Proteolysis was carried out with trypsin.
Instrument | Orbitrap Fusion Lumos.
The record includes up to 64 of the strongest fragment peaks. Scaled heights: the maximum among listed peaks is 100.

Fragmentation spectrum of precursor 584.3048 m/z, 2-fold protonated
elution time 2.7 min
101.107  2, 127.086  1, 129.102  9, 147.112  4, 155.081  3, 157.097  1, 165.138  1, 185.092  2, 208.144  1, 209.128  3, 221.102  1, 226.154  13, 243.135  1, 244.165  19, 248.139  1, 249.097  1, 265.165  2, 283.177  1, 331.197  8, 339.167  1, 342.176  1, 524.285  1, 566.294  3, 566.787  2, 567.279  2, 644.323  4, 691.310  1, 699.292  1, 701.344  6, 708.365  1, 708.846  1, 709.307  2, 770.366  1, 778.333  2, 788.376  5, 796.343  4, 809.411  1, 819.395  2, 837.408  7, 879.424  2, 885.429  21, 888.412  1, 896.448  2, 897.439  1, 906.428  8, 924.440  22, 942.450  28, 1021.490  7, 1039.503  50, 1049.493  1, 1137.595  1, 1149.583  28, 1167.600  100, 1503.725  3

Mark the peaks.
147.112  y1 +K
244.165  y2 +P
331.197  y3 +S
644.323  y6 +PSE
701.344  y7 +G
788.376  y8 +S
885.429  y9 +P
942.450  y10 +G
1039.503  y11 +P
226.154  b2 +KP
283.177  b3 +G
524.285  b6 +PSG
708.365  b8 +PS
837.408  b9 +E
924.440  b10 +S
1021.490  b11 +P
129.102  y1-H2O
770.366  y8-H2O
208.144  b2-H2O
209.128  b2-NH3
265.165  b3-H2O
819.395  b9-H2O
906.428  b10-H2O
101.107  a1
809.411  a9
896.448  a10
1167.600  precursor
127.086  internal-PG-CO
155.081  internal-PG
157.097  internal-PS-CO
185.092  internal-PS
339.167  internal-PGPS

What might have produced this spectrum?
  KPGPSGPSESPK [almost certain, 99%]

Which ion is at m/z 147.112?
The ion observed at m/z 147.112 is y1. It represents the last residue (K), charge 1+.